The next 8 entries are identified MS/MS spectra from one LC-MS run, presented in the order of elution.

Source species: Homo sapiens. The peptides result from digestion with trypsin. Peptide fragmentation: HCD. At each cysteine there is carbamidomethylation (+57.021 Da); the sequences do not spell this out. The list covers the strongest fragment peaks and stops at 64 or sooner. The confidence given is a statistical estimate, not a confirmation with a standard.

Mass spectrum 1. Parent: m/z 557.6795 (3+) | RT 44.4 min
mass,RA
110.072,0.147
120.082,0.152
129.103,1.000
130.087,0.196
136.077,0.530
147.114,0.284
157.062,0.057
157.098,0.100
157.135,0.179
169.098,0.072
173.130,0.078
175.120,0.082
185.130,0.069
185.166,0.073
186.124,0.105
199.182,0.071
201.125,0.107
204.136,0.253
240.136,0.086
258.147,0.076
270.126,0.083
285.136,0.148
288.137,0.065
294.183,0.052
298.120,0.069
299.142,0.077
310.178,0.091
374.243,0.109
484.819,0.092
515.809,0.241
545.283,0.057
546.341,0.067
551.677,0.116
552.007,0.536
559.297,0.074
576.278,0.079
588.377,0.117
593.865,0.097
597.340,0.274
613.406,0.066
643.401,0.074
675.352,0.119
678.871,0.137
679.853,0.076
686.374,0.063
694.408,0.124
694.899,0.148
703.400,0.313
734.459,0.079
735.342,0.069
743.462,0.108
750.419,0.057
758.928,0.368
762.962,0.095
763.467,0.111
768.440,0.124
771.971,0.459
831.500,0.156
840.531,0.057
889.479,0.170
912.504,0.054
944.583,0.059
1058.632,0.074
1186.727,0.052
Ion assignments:
y1 +K 147.114
y2 +G 204.136
y4 +GL 374.243
y6 +TL 588.377
y7 +D 703.400
y8 +K 831.500
y9 +L 944.583
y10 +N 1058.632
y11 +K 1186.727
y11²⁺ 593.865
y12²⁺ +V 643.401
y14²⁺ +SL 743.462
y15²⁺ +G 771.971
b2 +KG 186.124
b6 613.406
b8 +NL 840.531
b9²⁺ +K 484.819
b14²⁺ 734.459
b15²⁺ +G 762.962
y1-H2O 129.103
y1-NH3 130.087
y7-NH3 686.374
y15-NH3²⁺ 763.467
b2-NH3 169.098
precursor-H2O³⁺ 551.677
precursor-NH3³⁺ 552.007
int. GSL-H2O 240.136
int. GSL 258.147
Best match: KGSLVKNLKDTLGLGK (near certain)

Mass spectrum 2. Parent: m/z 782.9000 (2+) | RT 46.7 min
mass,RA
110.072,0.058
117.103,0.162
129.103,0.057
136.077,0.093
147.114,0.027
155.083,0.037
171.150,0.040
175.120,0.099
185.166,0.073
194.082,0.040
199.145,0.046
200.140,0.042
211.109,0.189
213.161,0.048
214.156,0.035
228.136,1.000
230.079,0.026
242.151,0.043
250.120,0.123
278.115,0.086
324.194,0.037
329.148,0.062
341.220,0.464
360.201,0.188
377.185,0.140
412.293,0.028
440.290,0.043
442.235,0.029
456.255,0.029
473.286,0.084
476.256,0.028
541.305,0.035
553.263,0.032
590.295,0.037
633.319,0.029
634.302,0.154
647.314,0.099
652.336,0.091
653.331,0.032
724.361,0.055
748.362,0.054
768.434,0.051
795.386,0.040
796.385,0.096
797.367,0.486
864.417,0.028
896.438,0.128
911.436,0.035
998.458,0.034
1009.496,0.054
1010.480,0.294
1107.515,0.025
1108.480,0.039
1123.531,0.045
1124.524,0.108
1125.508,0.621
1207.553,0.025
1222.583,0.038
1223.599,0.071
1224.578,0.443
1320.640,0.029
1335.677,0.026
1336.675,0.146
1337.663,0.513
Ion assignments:
y1 +R 175.120
y5 634.302
y6 +Y 797.367
y7 +V 896.438
y8 +N 1010.480
y9 +D 1125.508
y10 +V 1224.578
y11 +L 1337.663
b2 +VQ 228.136
b3 +L 341.220
b4 +V 440.290
b7 +DNV 768.434
y9-NH3 1108.480
y10-NH3 1207.553
y11-NH3 1320.640
y12-H2O²⁺ 724.361
b2-NH3 211.109
b3-NH3 324.194
b6-NH3 652.336
a2 200.140
a4 412.293
int. LV-CO 185.166
int. LV 213.161
int. QL-CO 214.156
int. DN 230.079
int. QL 242.151
int. VDN 329.148
int. NVY 377.185
int. LVDN 442.235
Y immonium 136.077
Best match: VQLVDNVYCIGQ[+0.9840]R (very likely); or VQLVDN[+0.9840]VYCIGQR (long shot)

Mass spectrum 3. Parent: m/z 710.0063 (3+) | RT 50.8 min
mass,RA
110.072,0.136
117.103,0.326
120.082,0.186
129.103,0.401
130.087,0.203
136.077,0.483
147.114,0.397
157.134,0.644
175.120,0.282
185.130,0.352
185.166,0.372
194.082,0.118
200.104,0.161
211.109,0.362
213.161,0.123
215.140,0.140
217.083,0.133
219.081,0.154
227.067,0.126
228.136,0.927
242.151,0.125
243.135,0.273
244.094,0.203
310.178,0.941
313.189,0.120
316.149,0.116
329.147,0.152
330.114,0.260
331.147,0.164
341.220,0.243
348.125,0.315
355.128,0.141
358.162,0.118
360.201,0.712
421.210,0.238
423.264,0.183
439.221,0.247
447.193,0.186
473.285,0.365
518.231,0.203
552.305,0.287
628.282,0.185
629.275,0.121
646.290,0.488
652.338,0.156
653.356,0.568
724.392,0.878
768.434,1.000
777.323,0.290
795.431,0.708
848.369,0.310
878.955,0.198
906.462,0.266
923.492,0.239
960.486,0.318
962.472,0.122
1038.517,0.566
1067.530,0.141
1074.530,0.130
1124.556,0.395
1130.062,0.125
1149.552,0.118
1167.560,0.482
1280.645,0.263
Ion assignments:
y1 +K 147.114
y2 +Y 310.178
y3 +E 439.221
y4 +L 552.305
y5 +T 653.356
y6 +A 724.392
y7 +A 795.431
y8 +Q 923.492
y9 +D 1038.517
y10 +E 1167.560
y11 +L 1280.645
b2 +MS 219.081
b3 +E 348.125
b4 +V 447.193
b5 +A 518.231
b6 +Q 646.290
b8 +MA 848.369
y1-H2O 129.103
y1-NH3 130.087
y3-H2O 421.210
y3-H2O²⁺ 211.109
y8-NH3 906.462
y10-H2O 1149.552
b3-H2O 330.114
b6-H2O 628.282
int. AL-CO 157.134
int. AL 185.130
int. AQ 200.104
int. TL 215.140
int. SE 217.083
int. LE 243.135
int. DQ 244.094
int. AQM 331.147
int. LED 358.162
Y immonium 136.077
Best match: MSEVAQMALEDQAATLEYK (near certain)

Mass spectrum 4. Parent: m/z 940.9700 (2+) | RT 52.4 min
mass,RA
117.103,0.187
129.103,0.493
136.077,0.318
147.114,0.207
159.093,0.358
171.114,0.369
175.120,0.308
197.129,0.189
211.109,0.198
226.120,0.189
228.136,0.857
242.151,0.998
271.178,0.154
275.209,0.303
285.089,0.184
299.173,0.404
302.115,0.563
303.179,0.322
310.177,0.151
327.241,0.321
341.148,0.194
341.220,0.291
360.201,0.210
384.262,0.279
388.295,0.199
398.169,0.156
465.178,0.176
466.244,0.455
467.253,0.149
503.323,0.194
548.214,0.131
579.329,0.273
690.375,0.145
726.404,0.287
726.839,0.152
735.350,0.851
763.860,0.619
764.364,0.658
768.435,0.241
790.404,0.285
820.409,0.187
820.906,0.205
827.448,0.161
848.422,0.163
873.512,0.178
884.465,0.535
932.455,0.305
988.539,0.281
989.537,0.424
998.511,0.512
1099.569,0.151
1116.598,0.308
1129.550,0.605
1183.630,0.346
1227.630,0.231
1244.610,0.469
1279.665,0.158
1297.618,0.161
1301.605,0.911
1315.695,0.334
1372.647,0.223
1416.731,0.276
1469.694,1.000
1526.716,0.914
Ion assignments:
y1 +R 175.120
y2 +Q 303.179
y3 +Y 466.244
y4 +L 579.329
y5 +F 726.404
y6 +T 827.448
y7 +G 884.465
y8 +N 998.511
y9 +M 1129.550
y11 +GD 1301.605
y12 +A 1372.647
y13 +P 1469.694
y13²⁺ 735.350
y14 +G 1526.716
y14²⁺ 763.860
y15²⁺ +L 820.409
b2 +LG 171.114
b3 +A 242.151
y13-NH3²⁺ 726.839
precursor-NH3²⁺ 932.455
int. GPA 226.120
int. GALG 299.173
int. PAGD 341.148
Y immonium 136.077
y14²⁺ 13C 764.364
y15²⁺ 13C 820.906
Best match: LGALGPAGDMNGTFLYQR (near certain)

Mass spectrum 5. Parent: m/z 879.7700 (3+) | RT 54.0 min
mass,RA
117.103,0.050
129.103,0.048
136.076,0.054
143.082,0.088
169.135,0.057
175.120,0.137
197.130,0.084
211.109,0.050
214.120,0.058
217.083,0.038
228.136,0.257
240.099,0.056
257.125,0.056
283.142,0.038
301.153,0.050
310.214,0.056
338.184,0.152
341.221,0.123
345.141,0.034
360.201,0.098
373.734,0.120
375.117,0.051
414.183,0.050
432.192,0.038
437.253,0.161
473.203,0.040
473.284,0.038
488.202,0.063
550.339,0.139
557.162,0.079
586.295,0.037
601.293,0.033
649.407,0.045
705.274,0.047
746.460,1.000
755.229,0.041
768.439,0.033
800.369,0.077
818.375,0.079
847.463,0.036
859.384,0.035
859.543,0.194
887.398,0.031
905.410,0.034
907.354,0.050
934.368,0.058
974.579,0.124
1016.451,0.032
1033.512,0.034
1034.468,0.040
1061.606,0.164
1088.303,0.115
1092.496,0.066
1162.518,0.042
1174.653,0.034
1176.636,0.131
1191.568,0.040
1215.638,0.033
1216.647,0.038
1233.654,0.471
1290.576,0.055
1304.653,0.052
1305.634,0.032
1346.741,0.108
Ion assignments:
y1 +R 175.120
y2 +Y 338.184
y3 +V 437.253
y4 +I 550.339
y5 +V 649.407
y6 +P 746.460
y6²⁺ 373.734
y7 +I 859.543
y8 +D 974.579
y9 +S 1061.606
y10 +D 1176.636
y11 +G 1233.654
y12 +L 1346.741
b2 +AA 143.082
b3 +A 214.120
b4 +S 301.153
b5 +M 432.192
b9 818.375
b10 +S 905.410
b12 +EQ 1162.518
b13 +Q 1290.576
y11-H2O 1215.638
b4-H2O 283.142
b5-H2O 414.183
b9-H2O 800.369
b10-H2O 887.398
b11-H2O 1016.451
int. PV-CO 169.135
int. PV 197.130
int. DT 217.083
int. QQ 257.125
int. IPV 310.214
int. SEQ 345.141
int. GDSD 375.117
int. SEQQ 473.203
Y immonium 136.076
y11-H2O 13C 1216.647
Best match: AAASMGDTLSEQQLGDSDIPVIVYR with an M+1 precursor (very likely)

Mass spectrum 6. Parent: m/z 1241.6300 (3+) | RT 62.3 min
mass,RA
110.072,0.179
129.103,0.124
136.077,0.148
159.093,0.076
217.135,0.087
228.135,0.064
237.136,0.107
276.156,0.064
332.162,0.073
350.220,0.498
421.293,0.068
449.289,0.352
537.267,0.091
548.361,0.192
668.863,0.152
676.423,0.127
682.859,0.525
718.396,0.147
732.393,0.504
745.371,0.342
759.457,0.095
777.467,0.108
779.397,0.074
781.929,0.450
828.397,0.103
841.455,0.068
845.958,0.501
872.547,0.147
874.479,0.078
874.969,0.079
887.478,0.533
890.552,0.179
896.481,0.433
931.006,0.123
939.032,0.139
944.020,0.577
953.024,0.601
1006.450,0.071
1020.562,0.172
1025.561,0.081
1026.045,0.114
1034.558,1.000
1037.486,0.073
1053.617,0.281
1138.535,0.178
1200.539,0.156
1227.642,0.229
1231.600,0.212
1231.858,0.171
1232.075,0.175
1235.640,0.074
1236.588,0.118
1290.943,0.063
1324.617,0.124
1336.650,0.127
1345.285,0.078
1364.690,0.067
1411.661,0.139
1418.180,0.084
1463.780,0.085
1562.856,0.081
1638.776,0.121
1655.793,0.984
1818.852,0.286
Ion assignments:
y2 +EK 276.156
y4 +NF 537.267
y6 +EL 779.397
y8 +EE 1037.486
y9 +T 1138.535
y12 +SSV 1411.661
y14 +PF 1655.793
y14²⁺ 828.397
y15 +Y 1818.852
b13 1227.642
b14²⁺ +H 682.859
b15 +V 1463.780
b15²⁺ 732.393
b16 +V 1562.856
b16²⁺ 781.929
b17²⁺ +Q 845.958
b18²⁺ +T 896.481
b19²⁺ +L 953.024
b20²⁺ +Y 1034.558
y1-H2O 129.103
y14-NH3 1638.776
b18-H2O²⁺ 887.478
b19-H2O²⁺ 944.020
b20-H2O²⁺ 1025.561
b20-NH3²⁺ 1026.045
precursor-H2O³⁺ 1235.640
int. VQ 228.135
int. HV 237.136
int. PFS 332.162
int. VLH 350.220
int. VLHV 449.289
H immonium 110.072
Y immonium 136.077
Best match: GASLSNGQGSRVLHVVQTLYPFSSVTEEELNFEK (very likely)

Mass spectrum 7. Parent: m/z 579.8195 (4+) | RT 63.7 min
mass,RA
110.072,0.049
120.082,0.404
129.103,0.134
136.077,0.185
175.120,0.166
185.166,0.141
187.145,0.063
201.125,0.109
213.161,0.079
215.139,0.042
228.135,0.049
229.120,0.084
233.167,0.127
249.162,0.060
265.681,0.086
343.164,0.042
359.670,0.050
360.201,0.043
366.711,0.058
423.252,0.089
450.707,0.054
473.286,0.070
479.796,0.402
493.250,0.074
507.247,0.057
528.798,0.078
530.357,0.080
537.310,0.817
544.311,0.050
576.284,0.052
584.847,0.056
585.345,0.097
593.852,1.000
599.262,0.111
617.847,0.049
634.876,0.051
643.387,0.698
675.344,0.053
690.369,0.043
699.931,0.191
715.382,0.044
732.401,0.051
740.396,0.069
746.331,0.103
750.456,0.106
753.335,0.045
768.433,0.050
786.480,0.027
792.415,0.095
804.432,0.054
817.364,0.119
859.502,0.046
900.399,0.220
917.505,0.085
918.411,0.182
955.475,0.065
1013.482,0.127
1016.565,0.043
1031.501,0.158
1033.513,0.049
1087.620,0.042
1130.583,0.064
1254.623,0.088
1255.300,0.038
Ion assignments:
y1 +R 175.120
y4 +AKR 530.357
y4²⁺ 265.681
y6²⁺ +SD 366.711
y7²⁺ +L 423.252
y8²⁺ +I 479.796
y9²⁺ +D 537.310
y10²⁺ +I 593.852
y11²⁺ +V 643.387
y12²⁺ +L 699.931
y13²⁺ +T 750.456
y15²⁺ +FA 859.502
b5 599.262
b6 +F 746.331
b7 +A 817.364
b8 +T 918.411
b9 +L 1031.501
b10 +V 1130.583
y6-NH3 715.382
y9-NH3²⁺ 528.798
y10-H2O²⁺ 584.847
y10-NH3²⁺ 585.345
y11-NH3²⁺ 634.876
b8-H2O 900.399
b8-H2O²⁺ 450.707
b9-H2O 1013.482
b9-H2O²⁺ 507.247
int. LV-CO 185.166
int. TL-CO 187.145
int. LS 201.125
int. LV 213.161
int. TL 215.139
int. ID 229.120
H immonium 110.072
F immonium 120.082
Best match: FNAHEFATLVIDILSDAKRR (near certain)

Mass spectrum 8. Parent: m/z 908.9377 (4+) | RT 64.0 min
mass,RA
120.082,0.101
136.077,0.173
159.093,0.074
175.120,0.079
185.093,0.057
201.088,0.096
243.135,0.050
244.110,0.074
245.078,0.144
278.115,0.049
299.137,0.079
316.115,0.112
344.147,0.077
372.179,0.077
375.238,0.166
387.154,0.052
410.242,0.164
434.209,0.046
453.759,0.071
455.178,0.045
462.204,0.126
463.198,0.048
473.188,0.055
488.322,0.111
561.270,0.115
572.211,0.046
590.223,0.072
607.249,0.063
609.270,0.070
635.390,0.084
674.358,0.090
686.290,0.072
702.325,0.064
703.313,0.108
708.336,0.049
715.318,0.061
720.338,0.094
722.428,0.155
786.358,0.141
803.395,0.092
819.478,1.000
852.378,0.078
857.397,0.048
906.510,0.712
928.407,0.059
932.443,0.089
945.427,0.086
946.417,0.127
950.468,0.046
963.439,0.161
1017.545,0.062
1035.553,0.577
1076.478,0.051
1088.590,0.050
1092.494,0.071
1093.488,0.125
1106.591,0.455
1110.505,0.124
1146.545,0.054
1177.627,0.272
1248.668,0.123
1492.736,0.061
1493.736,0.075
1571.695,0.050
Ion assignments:
y1 +R 175.120
y3 +SL 375.238
y4 +L 488.322
y5 +F 635.390
y6 +S 722.428
y7 +P 819.478
y7²⁺ 410.242
y8 +S 906.510
y8²⁺ 453.759
y9 +E 1035.553
y10 +A 1106.591
y11 +A 1177.627
y12 +A 1248.668
y14 +DE 1492.736
b6 607.249
b7 +I 720.338
b9 +GW 963.439
b10 +F 1110.505
b14 1571.695
y9-H2O 1017.545
b6-NH3 590.223
b7-H2O 702.325
b7-NH3 703.313
b9-H2O 945.427
b9-NH3 946.417
b10-H2O 1092.494
b10-NH3 1093.488
int. PS 185.093
int. EA 201.088
int. LE 243.135
int. GW 244.110
int. DE 245.078
int. YN 278.115
int. PSN 299.137
int. DEA 316.115
int. EVD 344.147
int. LEE 372.179
int. DEAA 387.154
int. PSNY 462.204
int. YNGQ 463.198
int. EEVD 473.188
int. PSNYV 561.270
int. PSNYVL 674.358
F immonium 120.082
Y immonium 136.077
W immonium 159.093
y14 13C 1493.736
Best match: GSYNGQIGWFPSNYVLEEVDEAAAESPSFLSLR (near certain)